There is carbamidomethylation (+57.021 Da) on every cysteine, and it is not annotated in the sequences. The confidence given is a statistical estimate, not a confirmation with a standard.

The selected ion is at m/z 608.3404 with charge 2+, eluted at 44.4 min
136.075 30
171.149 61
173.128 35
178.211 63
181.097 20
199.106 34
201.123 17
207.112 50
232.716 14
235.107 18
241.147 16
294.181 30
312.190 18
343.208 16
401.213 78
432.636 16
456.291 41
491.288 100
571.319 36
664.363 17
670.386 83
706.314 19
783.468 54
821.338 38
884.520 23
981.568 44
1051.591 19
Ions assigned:
  136.075 immonium Y
  181.097 int PT-H2O
  199.106 int PT
  207.112 a(2)
  235.107 b(2)
  294.181 int PTI-H2O
  312.190 int PTI
  343.208 y(3)
  456.291 y(4)
  491.288 y(9)^2
  571.319 y(5)
  670.386 y(6)
  783.468 y(7)
  884.520 y(8)
  981.568 y(9)
Putative IDs:
  YAPTIVDLAPR	high
PTMs: none
Chemical formula: C56H90N14O16
Calculated monoisotopic mass: 1214.6659 Da
Precursor mass error: +0.3 ppm
Intensity explained: 60%
Backbone bonds with an ion: 7 of 10
Source protein: Succinate dehydrogenase flavoprotein subunit (sdhA, I7FYK4)
Position in protein: 277-287
Precursor neutral mass: 1214.666 Da
Residues whose order the peaks leave open: Y1-A2, A9-R11

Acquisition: This sample is of Mycolicibacterium smegmatis origin. Conditions of this sample: material: cells; genotype: ApeB-FLAG; treatment: anhydrotetracycline induction; dose: 10 ng/mL anhydrotetracycline; time: exponential phase (6 h); medium: Middlebrook 7H9 with 0.2% glycerol and 0.05% Tween 80; extract: anti-FLAG immunoprecipitation eluate. For digestion, trypsin was used. Spectra were recorded on Orbitrap Fusion Lumos using HCD fragmentation.